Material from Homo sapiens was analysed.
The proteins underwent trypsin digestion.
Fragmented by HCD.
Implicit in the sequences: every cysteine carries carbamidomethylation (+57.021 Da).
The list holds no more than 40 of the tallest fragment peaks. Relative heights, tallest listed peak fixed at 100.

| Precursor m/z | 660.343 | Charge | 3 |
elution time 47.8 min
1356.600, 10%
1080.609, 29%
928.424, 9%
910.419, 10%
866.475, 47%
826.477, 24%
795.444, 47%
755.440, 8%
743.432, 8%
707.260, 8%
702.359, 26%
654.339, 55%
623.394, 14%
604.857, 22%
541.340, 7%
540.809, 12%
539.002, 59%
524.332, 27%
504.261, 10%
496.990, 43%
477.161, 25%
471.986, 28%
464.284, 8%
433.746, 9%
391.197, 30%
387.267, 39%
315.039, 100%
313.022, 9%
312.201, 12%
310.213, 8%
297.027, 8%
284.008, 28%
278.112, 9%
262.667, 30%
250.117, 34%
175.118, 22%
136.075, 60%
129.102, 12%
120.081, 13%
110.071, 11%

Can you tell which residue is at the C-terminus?
R = arginine.

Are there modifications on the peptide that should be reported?
No modification to report.

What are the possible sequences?
ESYDYLKTLAGDVHIVR
Confidence: near certain

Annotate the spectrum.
{"175.118": "y1 +R", "387.267": "y3 +IV", "524.332": "y4 +H", "262.667": "y4++", "623.394": "y5 +V", "312.201": "y5++", "795.444": "y7 +GD", "866.475": "y8 +A", "433.746": "y8++", "1080.609": "y10 +TL", "540.809": "y10++", "604.857": "y11++ +K", "477.161": "b4-H2O", "654.339": "p-H2O+++", "110.071": "immonium H", "136.075": "immonium Y"}